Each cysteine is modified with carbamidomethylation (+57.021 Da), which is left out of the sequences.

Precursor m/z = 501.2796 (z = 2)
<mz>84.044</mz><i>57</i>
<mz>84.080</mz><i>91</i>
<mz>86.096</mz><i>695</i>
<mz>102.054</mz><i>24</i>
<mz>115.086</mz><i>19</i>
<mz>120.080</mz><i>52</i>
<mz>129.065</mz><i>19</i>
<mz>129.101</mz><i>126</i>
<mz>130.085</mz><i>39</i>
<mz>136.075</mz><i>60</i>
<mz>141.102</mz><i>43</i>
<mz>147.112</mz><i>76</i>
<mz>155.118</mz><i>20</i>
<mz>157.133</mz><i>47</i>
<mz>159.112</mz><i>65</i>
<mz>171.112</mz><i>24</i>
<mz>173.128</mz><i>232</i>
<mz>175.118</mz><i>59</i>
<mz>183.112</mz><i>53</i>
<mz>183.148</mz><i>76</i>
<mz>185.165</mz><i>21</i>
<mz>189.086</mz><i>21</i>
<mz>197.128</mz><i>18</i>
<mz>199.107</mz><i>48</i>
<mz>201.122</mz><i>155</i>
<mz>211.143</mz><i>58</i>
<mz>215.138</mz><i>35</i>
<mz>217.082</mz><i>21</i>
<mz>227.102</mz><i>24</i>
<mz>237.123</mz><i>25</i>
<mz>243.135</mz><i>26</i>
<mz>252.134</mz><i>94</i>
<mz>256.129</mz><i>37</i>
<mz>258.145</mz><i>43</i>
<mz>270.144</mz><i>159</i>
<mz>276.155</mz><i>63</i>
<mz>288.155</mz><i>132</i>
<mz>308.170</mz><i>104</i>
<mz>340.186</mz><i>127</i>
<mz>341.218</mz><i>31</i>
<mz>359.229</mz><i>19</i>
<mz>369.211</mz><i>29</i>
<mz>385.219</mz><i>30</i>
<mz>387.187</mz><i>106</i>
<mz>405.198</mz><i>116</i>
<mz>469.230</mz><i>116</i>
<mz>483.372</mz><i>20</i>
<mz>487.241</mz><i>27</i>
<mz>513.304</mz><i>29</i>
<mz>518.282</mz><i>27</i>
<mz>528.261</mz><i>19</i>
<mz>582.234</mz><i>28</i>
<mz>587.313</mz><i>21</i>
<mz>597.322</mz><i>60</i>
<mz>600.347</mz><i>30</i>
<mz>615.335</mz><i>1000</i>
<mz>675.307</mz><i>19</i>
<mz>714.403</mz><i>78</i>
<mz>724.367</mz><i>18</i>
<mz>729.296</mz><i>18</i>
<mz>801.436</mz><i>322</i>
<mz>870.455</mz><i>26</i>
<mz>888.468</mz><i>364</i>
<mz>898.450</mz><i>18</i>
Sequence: ISSVPIEEK, probability 99%
Molecular formula: C44H76N10O16
Calculated monoisotopic mass: 1000.5441 Da
Intensity explained: 82%
Bonds covered: 8 of 8
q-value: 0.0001
From protein: Uncharacterized protein (KIW84_056900, A0A9D4WZJ3)
Stretches of unproven order: none
Marked peaks:
84.04: E-H2O immonium
84.08: K-NH3 immonium
86.10: L/I immonium
102.05: E immonium
129.10: y(1)-H2O
130.09: y(1)-NH3
147.11: y(1)
173.13: a(2)
183.11: b(2)-H2O
183.15: internal PI-CO
197.13: internal VP
201.12: b(2)
211.14: internal PI
215.14: internal IE-CO
243.14: internal IE
258.15: y(2)-H2O
270.14: b(3)-H2O
276.16: y(2)
288.16: b(3)
308.17: y(5)++
340.19: internal PIE
369.21: b(4)-H2O
387.19: y(3)-H2O
405.20: y(3)
469.23: internal PIEE
518.28: y(4)
597.32: y(5)-H2O
615.34: y(5)
714.40: y(6)
801.44: y(7)
870.46: y(8)-H2O
888.47: y(8)

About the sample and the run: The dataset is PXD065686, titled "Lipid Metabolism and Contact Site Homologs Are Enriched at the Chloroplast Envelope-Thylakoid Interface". Source organism: Lathyrus oleraceus. Sample conditions: material: chloroplast membrane fraction; extract: sucrose gradient membrane fraction, in-gel tryptic digest. Digestion was done with trypsin. Note that the instrument was Orbitrap Eclipse.